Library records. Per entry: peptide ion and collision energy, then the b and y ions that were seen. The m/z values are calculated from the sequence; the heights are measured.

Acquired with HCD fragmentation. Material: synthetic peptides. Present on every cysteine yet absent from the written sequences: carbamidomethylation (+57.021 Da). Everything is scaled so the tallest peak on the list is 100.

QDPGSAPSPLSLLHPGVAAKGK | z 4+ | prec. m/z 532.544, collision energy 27
147.113: 5 [y1] / 204.134: 5 [y2]
244.093: 11 [b2] / 364.227: 18 [y8 2+]
432.756: 6 [y9 2+] / 463.286: 78 [y14 3+]
485.199: 5 [b5] / 489.298: 6 [y10 2+]
524.647: 28 [y16 3+] / 545.840: 7 [y11 2+]
556.236: 51 [b6] / 589.356: 47 [y12 2+]
628.695: 9 [y20 3+] / 630.393: 5 [y7]
645.898: 26 [y13 2+] / 661.022: 1 [b21 3+]
667.037: 3 [y21 3+] / 694.425: 100 [y14 2+]
727.446: 25 [y8] / 737.941: 24 [y15 2+]
740.321: 14 [b8] / 786.467: 20 [y16 2+]
864.505: 8 [y9] / 865.502: 4 [y18 2+]
977.589: 3 [y10] / 1177.705: 2 [y12]

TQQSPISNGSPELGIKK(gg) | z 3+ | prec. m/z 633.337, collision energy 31
230.114: 59 [b2] / 261.156: 21 [y1]
336.724: 2 [y5 2+] / 358.172: 15 [b3]
389.251: 44 [y2] / 445.204: 20 [b4]
449.771: 97 [y7 2+] / 493.287: 4 [y8 2+]
502.335: 12 [y3] / 542.257: 10 [b5]
559.356: 52 [y4] / 622.336: 3 [y11 2+]
655.341: 17 [b6] / 672.440: 42 [y5]
727.404: 17 [y13 2+] / 742.373: 6 [b7]
770.920: 6 [y14 2+] / 801.483: 17 [y6]
834.949: 3 [y15 2+] / 856.416: 3 [b8]
898.536: 100 [y7] / 913.437: 7 [b9]
985.568: 5 [y8] / 1000.469: 7 [b10]
1042.589: 8 [y9] / 1156.632: 4 [y10]
1243.664: 8 [y11] / 1453.801: 2 [y13]

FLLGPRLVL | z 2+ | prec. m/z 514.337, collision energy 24
132.102: 12 [y1] / 231.170: 3 [y2]
261.160: 55 [b2] / 374.244: 10 [b3]
384.261: 16 [y7 2+] / 399.255: 4 [b7 2+]
431.265: 4 [b4] / 440.803: 3 [y8 2+]
448.789: 13 [b8 2+] / 597.408: 16 [y5]
654.430: 55 [y6] / 767.514: 100 [y7]
797.503: 6 [b7] / 880.598: 3 [y8]
896.572: 14 [b8]

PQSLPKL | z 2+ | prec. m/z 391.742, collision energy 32
132.102: 33 [y1] / 226.119: 45 [b2]
260.197: 24 [y2] / 313.151: 41 [b3]
357.250: 100 [y3] / 426.235: 44 [b4]
523.287: 10 [b5] / 557.366: 21 [y5]
685.424: 17 [y6]

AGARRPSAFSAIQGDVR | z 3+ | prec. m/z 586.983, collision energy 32
175.119: 8 [y1] / 256.656: 2 [b5 2+]
274.187: 84 [y2] / 446.236: 3 [y4]
501.267: 1 [b10 2+] / 536.786: 3 [b11 2+]
574.294: 7 [y5] / 593.328: 4 [b12 2+]
657.357: 3 [b13 2+] / 685.868: 1 [b14 2+]
687.378: 3 [y6] / 743.381: 100 [b15 2+]
758.416: 2 [y7] / 792.916: 1 [b16 2+]
845.448: 3 [y8]

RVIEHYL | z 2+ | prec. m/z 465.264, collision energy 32
132.102: 2 [y1] / 256.177: 2 [b2]
295.165: 21 [y2] / 318.185: 79 [b5 2+]
369.261: 7 [b3] / 399.716: 11 [b6 2+]
432.224: 3 [y3] / 498.303: 96 [b4]
635.362: 100 [b5] / 798.426: 2 [b6]